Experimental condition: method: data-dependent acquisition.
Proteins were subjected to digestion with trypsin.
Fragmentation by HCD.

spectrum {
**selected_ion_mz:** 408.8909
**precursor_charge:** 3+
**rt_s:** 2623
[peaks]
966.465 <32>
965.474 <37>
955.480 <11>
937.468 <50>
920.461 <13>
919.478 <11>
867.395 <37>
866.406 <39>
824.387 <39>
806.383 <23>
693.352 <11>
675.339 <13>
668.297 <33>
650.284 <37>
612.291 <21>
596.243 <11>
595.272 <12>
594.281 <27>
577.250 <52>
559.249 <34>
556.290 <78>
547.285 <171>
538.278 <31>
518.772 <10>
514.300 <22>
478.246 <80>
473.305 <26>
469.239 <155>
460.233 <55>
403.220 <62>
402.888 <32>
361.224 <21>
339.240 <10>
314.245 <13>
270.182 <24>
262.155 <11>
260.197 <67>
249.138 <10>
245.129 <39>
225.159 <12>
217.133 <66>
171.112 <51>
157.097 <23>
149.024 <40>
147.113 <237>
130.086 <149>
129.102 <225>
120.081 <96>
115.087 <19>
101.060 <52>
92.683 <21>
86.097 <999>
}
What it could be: {"IGVPFVDGGVIK, carrying an aluminium ion in place of three protons (+23.958 Da) at an undetermined site": 0.90}
Neutral mass: 1223.651 Da
Fragment matches: 86.097 L/I immonium, 120.081 F immonium, 129.102 y1-H2O+, 130.086 y1-NH3+, 147.113 y1+, 157.097 GV internal, 171.112 b2+, 217.133 PF-CO internal, 245.129 PF internal, 260.197 y2+, 270.182 b3+, 402.888 parent-H2O+++, 403.220 parent-NH3+++, 469.239 y9-H2O++, 473.305 y5+, 478.246 y9++, 514.300 b5+, 518.772 y10-H2O++, 547.285 y11-H2O++, 556.290 y11++, 594.281 y6-H2O+, 595.272 y6-NH3+, 612.291 y6+, 693.352 y7-H2O+, 866.406 b9+, 937.468 y9-H2O+, 955.480 y9+, 965.474 b10+